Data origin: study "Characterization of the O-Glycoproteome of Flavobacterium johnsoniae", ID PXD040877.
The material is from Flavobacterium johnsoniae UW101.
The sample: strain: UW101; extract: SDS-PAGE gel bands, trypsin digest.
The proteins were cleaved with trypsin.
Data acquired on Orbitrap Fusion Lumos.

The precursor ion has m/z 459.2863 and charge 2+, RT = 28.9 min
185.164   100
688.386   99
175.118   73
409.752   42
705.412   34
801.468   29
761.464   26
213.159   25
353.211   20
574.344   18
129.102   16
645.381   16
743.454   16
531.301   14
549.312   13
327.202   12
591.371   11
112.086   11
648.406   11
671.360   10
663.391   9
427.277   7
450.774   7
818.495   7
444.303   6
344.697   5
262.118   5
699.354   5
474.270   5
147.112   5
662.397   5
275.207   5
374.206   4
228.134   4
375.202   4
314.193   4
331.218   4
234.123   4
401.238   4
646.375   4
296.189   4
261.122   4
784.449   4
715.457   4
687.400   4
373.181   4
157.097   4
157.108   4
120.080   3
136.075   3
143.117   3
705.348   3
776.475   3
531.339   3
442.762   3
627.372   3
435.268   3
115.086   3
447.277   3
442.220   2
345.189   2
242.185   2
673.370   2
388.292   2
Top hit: VINFLRR
Probability correct: 0.99
Mods: none; Formula: C42H72N14O9; Theoretical neutral mass: 916.5607 Da; Precursor mass error: -2.9 ppm; Protein match: Phospho-N-acetylmuramoyl-pentapeptide-transferase (mraY, A5FIY0); Species: Flavobacterium johnsoniae
Peak labels: 112.086 [immonium R-17]; 120.080 [immonium F]; 157.108 [y1-18]; 175.118 [y1]; 185.164 [a2]; 213.159 [b2]; 228.134 [internal IN]; 234.123 [internal NF-28]; 262.118 [internal NF]; 296.189 [y4^2]; 314.193 [y2-17]; 327.202 [b3]; 331.218 [y2]; 344.697 [y5-17^2]; 353.211 [y5^2]; 375.202 [internal INF]; 401.238 [y6-17^2]; 409.752 [y6^2]; 427.277 [y3-17]; 444.303 [y3]; 450.774 [precursor-17^2]; 474.270 [b4]; 531.301 [internal NFLR]; 574.344 [y4-17]; 591.371 [y4]; 688.386 [y5-17]; 705.412 [y5]; 715.457 [a6]; 743.454 [b6]; 801.468 [y6-17]; 818.495 [y6]